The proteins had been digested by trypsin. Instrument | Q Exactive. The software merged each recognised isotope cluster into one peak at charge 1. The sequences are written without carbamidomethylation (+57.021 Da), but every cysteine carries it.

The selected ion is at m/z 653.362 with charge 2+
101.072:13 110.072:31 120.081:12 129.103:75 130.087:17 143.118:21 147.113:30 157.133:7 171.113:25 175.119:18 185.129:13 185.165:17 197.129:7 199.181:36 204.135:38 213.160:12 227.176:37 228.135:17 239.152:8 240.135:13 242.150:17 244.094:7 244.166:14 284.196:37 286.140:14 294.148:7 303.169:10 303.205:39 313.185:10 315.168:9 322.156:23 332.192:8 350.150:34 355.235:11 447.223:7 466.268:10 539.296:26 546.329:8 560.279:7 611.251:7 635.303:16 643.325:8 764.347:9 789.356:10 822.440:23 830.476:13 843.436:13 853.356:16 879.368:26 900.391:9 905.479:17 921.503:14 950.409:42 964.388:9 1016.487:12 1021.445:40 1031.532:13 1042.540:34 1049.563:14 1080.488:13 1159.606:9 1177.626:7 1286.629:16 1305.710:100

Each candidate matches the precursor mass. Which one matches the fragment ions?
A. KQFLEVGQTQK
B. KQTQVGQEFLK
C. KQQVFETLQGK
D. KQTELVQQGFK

(C)
In terms of matched b and y ions, the counts are 5 for A, 4 for B, 9 for C and 4 for D.

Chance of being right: 99%
Assignments: 1305.710 (precursor), 129.103 (y(1)-H2O), 204.135 (y(2)), 147.113 (y(1)), 822.440 (y(7)), 130.087 (y(1)-NH3), 921.503 (y(8)), 1049.563 (y(9)), 240.135 (b(2)-NH3), 843.436 (b(7)-H2O), 101.072 (Q immonium), 120.081 (F immonium), 466.268 (b(4)-H2O), 315.168 (y(3)-NH3), 1159.606 (b(10)), 546.329 (y(5)), 332.192 (y(3)), 239.152 (b(2)-H2O), 1177.626 (y(10))